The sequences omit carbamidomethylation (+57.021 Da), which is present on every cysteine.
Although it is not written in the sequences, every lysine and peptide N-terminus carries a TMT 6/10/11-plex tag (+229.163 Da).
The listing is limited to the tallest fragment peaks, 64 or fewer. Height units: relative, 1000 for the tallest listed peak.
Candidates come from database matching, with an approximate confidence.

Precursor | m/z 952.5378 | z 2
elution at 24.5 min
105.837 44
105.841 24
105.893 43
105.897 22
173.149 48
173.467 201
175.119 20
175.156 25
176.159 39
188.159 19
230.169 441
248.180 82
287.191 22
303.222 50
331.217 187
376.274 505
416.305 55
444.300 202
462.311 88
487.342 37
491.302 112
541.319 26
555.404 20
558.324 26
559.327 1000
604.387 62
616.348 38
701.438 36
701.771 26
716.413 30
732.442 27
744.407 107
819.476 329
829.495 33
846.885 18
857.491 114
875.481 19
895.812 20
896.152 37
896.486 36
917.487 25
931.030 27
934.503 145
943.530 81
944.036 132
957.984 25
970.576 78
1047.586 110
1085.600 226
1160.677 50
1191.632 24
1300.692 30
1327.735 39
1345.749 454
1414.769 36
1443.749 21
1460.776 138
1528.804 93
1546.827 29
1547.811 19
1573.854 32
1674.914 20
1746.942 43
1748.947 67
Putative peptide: TLN(deam)GQIIDSQLDK (0.99)
Modifications: deamidation on N3
Calculated mass: 1903.0668 Da
Mass error: -3.0 ppm
Explained intensity: 80%
Protein match: Nucleoporin NUP170 (NUP170, G0S7B6)
Residues: 445-457
Protein's organism: Chaetomium thermophilum
Observed mass: 1903.061 Da
Fragment annotation:
* 230.169 = cleaved tag
* 303.222 = a_1
* 331.217 = b_1
* 376.274 = y_1
* 416.305 = a_2
* 444.300 = b_2
* 491.302 = y_2
* 541.319 = b_3-H2O
* 559.327 = b_3
* 604.387 = y_3
* 616.348 = b_4
* 716.413 = a_5
* 732.442 = y_4
* 744.407 = b_5
* 819.476 = y_5
* 829.495 = a_6
* 857.491 = b_6
* 934.503 = y_6
* 943.530 = precursor-H2O^2
* 944.036 = precursor-H2O^2+i
* 970.576 = b_7
* 1047.586 = y_7
* 1085.600 = b_8
* 1160.677 = y_8
* 1300.692 = b_10
* 1327.735 = y_10-H2O
* 1345.749 = y_10
* 1443.749 = y_11-NH3
* 1460.776 = y_11
* 1528.804 = b_12
* 1573.854 = y_12

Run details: Sample organism: Thermochaetoides thermophila. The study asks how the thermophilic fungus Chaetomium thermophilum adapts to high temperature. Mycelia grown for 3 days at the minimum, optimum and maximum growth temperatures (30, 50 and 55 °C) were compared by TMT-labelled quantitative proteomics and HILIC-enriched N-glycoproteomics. Mycelium ground in liquid nitrogen, phenol extraction, trypsin digestion, TMT-10plex labelling, high-pH reversed-phase fractionation; HILIC glycopeptide enrichment with PNGase F deglycosylation; nanoLC-MS/MS data-dependent acquisition on Orbitrap. Sample conditions: strain: CGMCC 3.17990; material: mycelium; medium: CCM medium; time: 3 days growth; temperature: 30, 50 and 55 °C mixed in one TMT set; fraction: 12. The enzyme used for digestion was trypsin. The spectra come from Q Exactive Plus, and fragmentation was by HCD.